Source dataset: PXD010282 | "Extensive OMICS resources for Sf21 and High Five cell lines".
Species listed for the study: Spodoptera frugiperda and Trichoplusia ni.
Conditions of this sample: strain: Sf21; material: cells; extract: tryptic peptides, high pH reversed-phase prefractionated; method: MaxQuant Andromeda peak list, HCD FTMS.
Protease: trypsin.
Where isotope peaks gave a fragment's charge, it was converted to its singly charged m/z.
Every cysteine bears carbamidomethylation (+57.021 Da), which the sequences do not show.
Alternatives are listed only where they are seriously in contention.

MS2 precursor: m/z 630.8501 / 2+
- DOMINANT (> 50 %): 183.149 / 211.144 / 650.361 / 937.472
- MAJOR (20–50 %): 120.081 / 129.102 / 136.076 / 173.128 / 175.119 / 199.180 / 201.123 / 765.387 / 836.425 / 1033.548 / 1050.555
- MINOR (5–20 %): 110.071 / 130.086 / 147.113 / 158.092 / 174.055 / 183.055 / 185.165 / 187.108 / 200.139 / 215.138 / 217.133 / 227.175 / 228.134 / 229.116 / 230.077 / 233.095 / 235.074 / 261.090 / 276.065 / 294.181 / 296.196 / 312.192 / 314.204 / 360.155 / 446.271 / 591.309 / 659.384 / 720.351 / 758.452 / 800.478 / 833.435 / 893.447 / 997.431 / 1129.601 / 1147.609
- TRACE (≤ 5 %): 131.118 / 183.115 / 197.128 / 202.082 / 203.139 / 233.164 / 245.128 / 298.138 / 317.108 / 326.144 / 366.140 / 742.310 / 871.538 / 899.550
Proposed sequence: IPITADGFTLGR
ID confidence: 99%
Close rivals: none
Monoisotopic mass: 1259.6874 Da; Error: -1.4 ppm; Bond coverage: 8 of 11; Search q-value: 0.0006; Precursor neutral mass: 1259.686 Da; Order not fixed by the main ion series: G7-F8, T9-G11
Explained peaks: 120.081 (immonium F), 158.092 (y1-NH3), 175.119 (y1), 183.149 (a2), 197.128 (internal IT-H2O), 211.144 (b2), 215.138 (internal IT), 294.181 (internal PIT-H2O), 312.192 (internal PIT), 446.271 (y4), 650.361 (y6), 765.387 (y7), 836.425 (y8), 937.472 (y9), 1050.555 (y10), 1129.601 (y11-H2O), 1147.609 (y11)